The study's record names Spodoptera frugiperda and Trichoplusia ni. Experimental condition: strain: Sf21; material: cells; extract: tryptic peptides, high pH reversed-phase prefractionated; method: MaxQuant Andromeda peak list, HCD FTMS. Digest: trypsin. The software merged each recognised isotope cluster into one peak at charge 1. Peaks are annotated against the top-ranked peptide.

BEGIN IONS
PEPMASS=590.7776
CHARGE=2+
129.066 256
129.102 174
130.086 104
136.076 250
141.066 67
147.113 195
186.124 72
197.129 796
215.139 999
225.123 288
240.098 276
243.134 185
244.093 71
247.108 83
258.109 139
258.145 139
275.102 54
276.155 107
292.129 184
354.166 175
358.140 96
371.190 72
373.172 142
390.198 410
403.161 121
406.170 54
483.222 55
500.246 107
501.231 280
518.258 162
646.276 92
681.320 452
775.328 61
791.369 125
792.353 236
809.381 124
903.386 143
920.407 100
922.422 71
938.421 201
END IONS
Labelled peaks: 129.102: y1-H2O | 130.086: y1-NH3 | 136.076: imm(Y) | 147.113: y1 | 215.139: a2 | 225.123: b2-H2O | 240.098: internal-EQ-H2O | 243.134: b2 | 244.093: internal-NE | 258.109: internal-EQ | 258.145: y2-H2O | 276.155: y2 | 292.129: internal-QY | 354.166: b3-H2O | 371.190: internal-LEQ | 373.172: y3-NH3 | 390.198: y3 | 406.170: internal-YQN | 500.246: y4-H2O | 501.231: y4-NH3 | 518.258: y4 | 646.276: b5-NH3 | 681.320: y5 | 792.353: y6-NH3 | 809.381: y6 | 920.407: y7-H2O | 938.421: y7
Peptide call: ELEQYQNEK (confidence 0.99)
PTMs: none
Molecular formula: C50H77N13O20
Precursor error: -0.1 ppm
Explained intensity: 74%
Bonds covered: 7 of 8
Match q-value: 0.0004
Order not fixed by the main ion series: E1-L2